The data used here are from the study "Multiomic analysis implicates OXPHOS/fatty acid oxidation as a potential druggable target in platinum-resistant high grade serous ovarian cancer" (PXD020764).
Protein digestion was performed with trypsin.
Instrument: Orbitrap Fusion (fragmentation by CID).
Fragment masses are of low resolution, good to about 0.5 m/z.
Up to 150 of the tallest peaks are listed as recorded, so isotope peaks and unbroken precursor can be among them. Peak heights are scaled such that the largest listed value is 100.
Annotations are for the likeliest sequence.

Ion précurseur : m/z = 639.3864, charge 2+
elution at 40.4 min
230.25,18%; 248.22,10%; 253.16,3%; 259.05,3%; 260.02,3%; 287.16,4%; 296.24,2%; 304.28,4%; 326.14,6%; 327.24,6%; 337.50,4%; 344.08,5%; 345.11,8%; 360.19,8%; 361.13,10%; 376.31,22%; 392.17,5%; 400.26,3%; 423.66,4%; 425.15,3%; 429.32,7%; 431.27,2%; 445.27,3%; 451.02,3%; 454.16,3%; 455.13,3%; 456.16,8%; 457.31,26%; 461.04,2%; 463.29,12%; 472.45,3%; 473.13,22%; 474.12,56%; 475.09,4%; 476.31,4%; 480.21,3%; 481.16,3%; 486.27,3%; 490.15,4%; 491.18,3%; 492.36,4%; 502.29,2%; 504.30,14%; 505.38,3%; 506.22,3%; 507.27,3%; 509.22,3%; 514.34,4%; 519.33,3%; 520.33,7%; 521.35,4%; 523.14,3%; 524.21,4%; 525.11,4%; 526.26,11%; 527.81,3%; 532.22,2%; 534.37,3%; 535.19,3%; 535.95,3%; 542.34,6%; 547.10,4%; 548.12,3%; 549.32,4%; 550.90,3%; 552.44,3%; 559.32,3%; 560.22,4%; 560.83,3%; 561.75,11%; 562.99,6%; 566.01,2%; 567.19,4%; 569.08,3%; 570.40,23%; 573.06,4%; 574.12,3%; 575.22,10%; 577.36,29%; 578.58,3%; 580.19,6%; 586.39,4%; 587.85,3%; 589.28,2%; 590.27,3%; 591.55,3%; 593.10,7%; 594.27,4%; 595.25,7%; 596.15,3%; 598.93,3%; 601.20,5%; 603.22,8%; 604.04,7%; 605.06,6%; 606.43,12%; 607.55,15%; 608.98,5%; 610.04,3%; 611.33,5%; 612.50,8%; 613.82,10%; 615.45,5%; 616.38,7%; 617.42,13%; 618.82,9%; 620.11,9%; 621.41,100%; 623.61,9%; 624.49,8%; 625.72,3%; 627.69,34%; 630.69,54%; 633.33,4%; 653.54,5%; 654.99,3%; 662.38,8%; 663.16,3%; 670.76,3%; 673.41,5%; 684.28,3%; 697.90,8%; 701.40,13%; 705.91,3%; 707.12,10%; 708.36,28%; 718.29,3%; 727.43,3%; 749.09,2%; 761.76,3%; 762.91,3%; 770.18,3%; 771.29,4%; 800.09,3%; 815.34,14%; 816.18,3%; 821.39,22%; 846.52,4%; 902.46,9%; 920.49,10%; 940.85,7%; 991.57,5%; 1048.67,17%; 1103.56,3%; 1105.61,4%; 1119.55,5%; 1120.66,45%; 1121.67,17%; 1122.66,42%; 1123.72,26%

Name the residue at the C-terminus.
K = lysine.

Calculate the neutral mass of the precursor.
Evaluating 2 × (m/z − 1.00728) gives 1276.758 Da.

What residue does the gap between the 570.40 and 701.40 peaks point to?
The step is 131.00; methionine (M) has residue mass 131.04 and matches it.

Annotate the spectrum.
376.31 y1, 463.29 y2, 577.36 y3, 708.36 y4, 821.39 y5, 991.57 y6, 287.16 b1, 457.31 b2, 570.40 b3, 701.40 b4, 815.34 b5, 902.46 b6, 445.27 y2-H2O, 559.32 y3-H2O, 552.44 b3-H2O, 429.32 a2, 542.34 a3, 630.69 prec-H2O^2+, 816.18 b5 isotope

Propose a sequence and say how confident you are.
- [+229.1629]-GK[+42.0106]LMNSK[+229.1629] (almost certain, 99%)

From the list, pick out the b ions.
b1, b2, b3, b4, b5 and b6.